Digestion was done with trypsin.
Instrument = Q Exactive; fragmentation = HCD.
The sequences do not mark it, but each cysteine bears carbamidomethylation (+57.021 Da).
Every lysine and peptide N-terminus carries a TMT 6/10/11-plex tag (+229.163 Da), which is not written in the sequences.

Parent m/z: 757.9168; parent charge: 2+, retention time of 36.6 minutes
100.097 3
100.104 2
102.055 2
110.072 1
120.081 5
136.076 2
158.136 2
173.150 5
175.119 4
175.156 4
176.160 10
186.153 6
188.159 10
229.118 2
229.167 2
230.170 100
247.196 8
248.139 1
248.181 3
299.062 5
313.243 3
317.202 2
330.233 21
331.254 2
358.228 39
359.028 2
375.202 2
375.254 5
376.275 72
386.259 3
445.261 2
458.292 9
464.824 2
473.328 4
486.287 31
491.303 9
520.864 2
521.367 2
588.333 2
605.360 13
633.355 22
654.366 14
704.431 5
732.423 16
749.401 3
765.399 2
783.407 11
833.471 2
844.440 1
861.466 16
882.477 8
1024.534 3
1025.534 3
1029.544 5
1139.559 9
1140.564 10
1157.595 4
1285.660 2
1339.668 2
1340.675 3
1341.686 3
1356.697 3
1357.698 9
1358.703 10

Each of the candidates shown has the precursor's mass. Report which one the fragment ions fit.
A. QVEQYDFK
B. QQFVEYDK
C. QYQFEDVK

B: QQFVEYDK.

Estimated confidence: secure, 99%
Fragment matches:
| m/z | ion |
|---|---|
| 376.28 | y1 |
| 491.30 | y2 |
| 654.37 | y3 |
| 783.41 | y4 |
| 882.48 | y5 |
| 1029.54 | y6 |
| 1157.60 | y7 |
| 358.23 | b1 |
| 486.29 | b2 |
| 633.36 | b3 |
| 732.42 | b4 |
| 861.47 | b5 |
| 1024.53 | b6 |
| 1139.56 | b7 |
| 765.40 | y4-H2O |
| 844.44 | b5-NH3 |
| 330.23 | a1 |
| 458.29 | a2 |
| 605.36 | a3 |
| 704.43 | a4 |
| 833.47 | a5 |
| 749.40 | precursor-NH3++ |
| 229.12 | internal VE |
| 375.20 | internal QFV |
| 102.06 | immonium E |
| 120.08 | immonium F |
| 136.08 | immonium Y |
| 230.17 | cleaved tag |
| 1025.53 | b6 isotope |
| 1140.56 | b7 isotope |